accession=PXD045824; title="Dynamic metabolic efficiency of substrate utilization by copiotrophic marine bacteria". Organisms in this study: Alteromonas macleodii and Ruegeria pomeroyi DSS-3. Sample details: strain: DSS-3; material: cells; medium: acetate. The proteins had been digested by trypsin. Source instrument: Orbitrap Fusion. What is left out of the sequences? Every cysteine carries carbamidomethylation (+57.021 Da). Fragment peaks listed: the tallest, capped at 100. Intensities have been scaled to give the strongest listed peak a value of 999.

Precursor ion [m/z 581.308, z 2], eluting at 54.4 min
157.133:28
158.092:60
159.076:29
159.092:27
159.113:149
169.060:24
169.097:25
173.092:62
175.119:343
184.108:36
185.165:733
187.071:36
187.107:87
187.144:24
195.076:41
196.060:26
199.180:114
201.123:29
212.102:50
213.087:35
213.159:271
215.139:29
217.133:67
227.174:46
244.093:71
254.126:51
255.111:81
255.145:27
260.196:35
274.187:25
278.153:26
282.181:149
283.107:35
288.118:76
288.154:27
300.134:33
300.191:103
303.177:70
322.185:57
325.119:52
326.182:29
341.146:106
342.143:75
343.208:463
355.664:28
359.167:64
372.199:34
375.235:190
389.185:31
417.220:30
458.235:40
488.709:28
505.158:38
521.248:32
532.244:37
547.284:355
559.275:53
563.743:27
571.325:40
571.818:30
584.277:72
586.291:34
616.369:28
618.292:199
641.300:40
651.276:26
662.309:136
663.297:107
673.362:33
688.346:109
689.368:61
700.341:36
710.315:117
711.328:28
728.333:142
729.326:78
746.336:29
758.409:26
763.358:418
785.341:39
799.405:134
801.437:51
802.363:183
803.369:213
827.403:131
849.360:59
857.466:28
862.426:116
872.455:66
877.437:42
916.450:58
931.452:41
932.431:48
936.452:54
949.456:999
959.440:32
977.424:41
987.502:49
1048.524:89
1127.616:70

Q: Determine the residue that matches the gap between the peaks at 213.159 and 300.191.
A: The residue matching the gap of 87.032 is serine (S), residue mass 87.032.

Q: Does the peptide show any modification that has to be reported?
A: No, nothing to report.

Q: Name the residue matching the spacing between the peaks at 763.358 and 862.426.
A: The interval measures 99.068 and matches valine (V), residue mass 99.068.

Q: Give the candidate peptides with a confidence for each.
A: IVSVTDGDTVR, probability 0.99

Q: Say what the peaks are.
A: 175.119 = y1 | 274.187 = y2 | 375.235 = y3 | 547.284 = y5 | 662.309 = y6 | 763.358 = y7 | 862.426 = y8 | 949.456 = y9 | 1048.524 = y10 | 213.159 = b2 | 300.191 = b3 | 987.502 = b10 | 158.092 = y1-NH3 | 746.336 = y7-NH3 | 931.452 = y9-H2O | 932.431 = y9-NH3 | 282.181 = b3-H2O | 185.165 = a2 | 159.113 = internal VS-CO | 169.097 = internal VS-H2O | 187.107 = internal VS | 201.123 = internal VT | 288.154 = internal SVT

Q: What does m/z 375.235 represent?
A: The peak at m/z 375.235 belongs to y3, i.e. the last 3 residues (TVR), charge 1+.

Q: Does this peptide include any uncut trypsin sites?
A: No site was missed.

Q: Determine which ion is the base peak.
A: The ion y9 gives the peak at m/z 949.456; it corresponds to the last 9 residues (SVTDGDTVR), charge 1+.

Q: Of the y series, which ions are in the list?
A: y1, y2, y3, y5, y6, y7, y8, y9 and y10.